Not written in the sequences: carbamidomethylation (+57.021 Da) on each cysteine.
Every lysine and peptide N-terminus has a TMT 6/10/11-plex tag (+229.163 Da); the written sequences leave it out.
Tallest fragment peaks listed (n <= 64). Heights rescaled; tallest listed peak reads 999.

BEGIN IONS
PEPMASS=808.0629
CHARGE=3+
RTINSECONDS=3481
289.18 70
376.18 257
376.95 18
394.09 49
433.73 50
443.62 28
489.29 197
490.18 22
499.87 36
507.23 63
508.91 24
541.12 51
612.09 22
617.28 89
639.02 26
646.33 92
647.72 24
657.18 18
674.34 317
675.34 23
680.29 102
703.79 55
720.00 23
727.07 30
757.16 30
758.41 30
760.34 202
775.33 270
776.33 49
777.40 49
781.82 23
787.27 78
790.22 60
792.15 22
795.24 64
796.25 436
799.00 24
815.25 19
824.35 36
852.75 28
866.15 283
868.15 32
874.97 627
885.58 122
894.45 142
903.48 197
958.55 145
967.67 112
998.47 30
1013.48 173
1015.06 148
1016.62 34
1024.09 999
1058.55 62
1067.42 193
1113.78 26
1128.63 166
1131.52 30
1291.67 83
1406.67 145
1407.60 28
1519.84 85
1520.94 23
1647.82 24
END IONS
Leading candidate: SYTVDAFDYDLQTGQISNR
How sure: confident
Matched intensity: 81%
Cleavages seen: 13 of 18
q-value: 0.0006
Specificity: one end was not made by the enzyme
Peak labels: y3 at 376.18; y4 at 489.29; y5 at 617.28; y6 at 674.34; y7 at 775.33; y8 at 903.48; y9 at 1016.62; y9^2 at 508.91; y10 at 1131.52; y11^2 at 647.72; b4 at 680.29; b5 at 795.24; b7 at 1013.48; b8 at 1128.63; b9 at 1291.67; b9^2 at 646.33; b10 at 1406.67; b10^2 at 703.79; b11 at 1519.84; b11^2 at 760.34; b12 at 1647.82; b12^2 at 824.35; b13^2 at 874.97; b15^2 at 967.67; b16^2 at 1024.09; b17^2 at 1067.42; y7-NH3 at 758.41; y8-H2O at 885.58; y9-H2O^2 at 499.87; b14-H2O^2 at 894.45; b15-H2O^2 at 958.55; b16-H2O^2 at 1015.06; b17-H2O^2 at 1058.55; b13-H2O^2 or b6 at 866.15; y4 M+1 at 490.18; y6 M+1 at 675.34; y7 M+1 at 776.33; b10 M+1 at 1407.60; b11 M+1 at 1520.94

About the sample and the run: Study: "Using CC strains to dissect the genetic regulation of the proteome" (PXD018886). This one is from Mus musculus. The sample: material: liver; strain: Collaborative Cross inbred strains (mixed); mixed: 10 Collaborative Cross mice of both sexes plus pooled reference channel. Proteins were subjected to digestion with trypsin. Peptides were fragmented with CID and the spectra were recorded on Orbitrap Fusion Lumos. Fragment tolerance: 0.5 m/z.